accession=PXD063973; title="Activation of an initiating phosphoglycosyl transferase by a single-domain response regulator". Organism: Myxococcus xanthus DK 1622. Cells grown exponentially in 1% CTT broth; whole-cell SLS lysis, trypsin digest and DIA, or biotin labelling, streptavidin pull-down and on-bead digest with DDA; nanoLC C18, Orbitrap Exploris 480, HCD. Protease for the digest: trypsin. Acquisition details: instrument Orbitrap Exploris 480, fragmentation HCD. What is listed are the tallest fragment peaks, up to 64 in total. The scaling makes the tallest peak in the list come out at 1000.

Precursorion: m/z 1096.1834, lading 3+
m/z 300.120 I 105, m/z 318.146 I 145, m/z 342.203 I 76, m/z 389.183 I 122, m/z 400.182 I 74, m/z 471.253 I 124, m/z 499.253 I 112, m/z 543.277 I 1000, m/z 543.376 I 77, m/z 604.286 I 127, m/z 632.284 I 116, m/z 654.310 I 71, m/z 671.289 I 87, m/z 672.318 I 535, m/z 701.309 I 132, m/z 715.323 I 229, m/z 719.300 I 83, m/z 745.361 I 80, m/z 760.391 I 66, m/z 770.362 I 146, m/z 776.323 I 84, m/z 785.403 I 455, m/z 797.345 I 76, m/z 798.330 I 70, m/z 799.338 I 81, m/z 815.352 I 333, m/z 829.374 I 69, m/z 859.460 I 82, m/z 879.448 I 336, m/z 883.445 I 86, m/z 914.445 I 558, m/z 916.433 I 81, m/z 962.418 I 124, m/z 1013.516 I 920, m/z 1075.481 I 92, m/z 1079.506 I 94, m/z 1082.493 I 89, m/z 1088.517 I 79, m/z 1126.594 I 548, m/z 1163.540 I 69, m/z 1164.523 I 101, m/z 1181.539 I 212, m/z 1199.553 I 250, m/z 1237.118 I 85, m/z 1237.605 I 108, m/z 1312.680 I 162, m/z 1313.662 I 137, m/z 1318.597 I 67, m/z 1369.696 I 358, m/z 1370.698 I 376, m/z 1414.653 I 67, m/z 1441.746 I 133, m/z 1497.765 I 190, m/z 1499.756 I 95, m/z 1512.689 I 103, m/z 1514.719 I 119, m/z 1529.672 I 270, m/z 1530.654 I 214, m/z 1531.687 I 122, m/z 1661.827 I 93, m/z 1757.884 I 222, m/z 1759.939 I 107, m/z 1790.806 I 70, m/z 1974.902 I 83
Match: VNDGLSDNPSTVNTDPYGAGWIVEIEPSDPK
Certainty: 99%
Competing matches: none
Mods: none | Formula: C143H216N36O53 | Calculated monoisotopic mass: 3285.5313 Da | Intensity explained: 69% | Bond coverage: 15 of 30 | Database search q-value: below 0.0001 | Protein's organism: Myxococcus xanthus | Neutral mass: 3285.528 Da | Order taken from the database: V1-L5, S6-D7, P9-V12, N13-T14, P16-Y17, G18-A19, P27-K31
Explained peaks: 300.120 [int(PSD)] | 318.146 [int(PYG)] | 342.203 [int(IVE)] | 389.183 [int(PYGA)] | 400.182 [int(NDGL)] | 471.253 [a5] | 499.253 [b5] | 543.277 [y5] | 632.284 [int(PYGAGW)] | 654.310 [y6-H2O] | 672.318 [y6] | 701.309 [b7] | 785.403 [y7] | 797.345 [b8-H2O] | 798.330 [b8-NH3] | 815.352 [b8] | 879.448 [y16(2+)] | 914.445 [y8] | 1013.516 [y9] | 1126.594 [y10] | 1181.539 [b12-H2O] | 1199.553 [b12] | 1312.680 [y11] | 1369.696 [y12] | 1370.698 [y12+i] | 1414.653 [b14] | 1497.765 [y14] | 1529.672 [b15] | 1757.884 [y16]